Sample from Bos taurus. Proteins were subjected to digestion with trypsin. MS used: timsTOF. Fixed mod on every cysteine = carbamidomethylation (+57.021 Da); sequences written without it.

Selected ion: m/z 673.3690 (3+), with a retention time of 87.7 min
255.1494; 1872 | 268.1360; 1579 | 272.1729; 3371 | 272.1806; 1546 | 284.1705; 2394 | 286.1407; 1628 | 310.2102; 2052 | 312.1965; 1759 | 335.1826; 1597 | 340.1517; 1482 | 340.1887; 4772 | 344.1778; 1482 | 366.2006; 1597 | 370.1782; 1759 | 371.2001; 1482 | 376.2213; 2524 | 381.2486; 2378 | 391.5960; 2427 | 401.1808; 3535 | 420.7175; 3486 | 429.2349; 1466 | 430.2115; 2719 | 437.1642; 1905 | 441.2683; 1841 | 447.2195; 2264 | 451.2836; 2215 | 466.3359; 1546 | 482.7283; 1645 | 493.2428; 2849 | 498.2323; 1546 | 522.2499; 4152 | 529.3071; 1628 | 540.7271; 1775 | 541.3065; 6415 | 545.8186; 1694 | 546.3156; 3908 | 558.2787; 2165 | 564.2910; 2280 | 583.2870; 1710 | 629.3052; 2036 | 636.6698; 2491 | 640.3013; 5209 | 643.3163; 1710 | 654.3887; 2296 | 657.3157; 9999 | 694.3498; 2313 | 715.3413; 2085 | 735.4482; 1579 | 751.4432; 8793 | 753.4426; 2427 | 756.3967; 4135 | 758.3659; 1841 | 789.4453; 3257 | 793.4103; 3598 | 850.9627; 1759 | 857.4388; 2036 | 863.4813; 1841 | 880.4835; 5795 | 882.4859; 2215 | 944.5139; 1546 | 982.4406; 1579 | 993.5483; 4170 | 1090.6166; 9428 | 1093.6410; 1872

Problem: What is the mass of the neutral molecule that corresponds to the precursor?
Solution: In daltons, 2017.085, from (m/z − 1.00728) × 3.

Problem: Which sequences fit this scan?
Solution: WIEIDVTAPLEPLVASHK
Posterior probability: 0.99

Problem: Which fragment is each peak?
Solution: 657.32 is b5+, 1090.62 is y10+, 751.44 is y7+, 541.31 is y5+, 880.48 is y8+, 993.55 is y9+, 756.40 is b6+, 272.17 is a2+, 376.22 is y7++, 284.17 is y2+, 381.25 is internal PLVA, 654.39 is y6+, 310.21 is internal PLV, 857.44 is b7+, 850.96 is y16-H2O++, 545.82 is y10++, 371.20 is y3+, 429.23 is internal IDVT

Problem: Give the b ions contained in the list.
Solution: b5, b6 and b7.

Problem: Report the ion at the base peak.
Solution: The annotation at m/z 657.3157 is b5+, which stands for the first 5 residues (WIEID), charge 1+.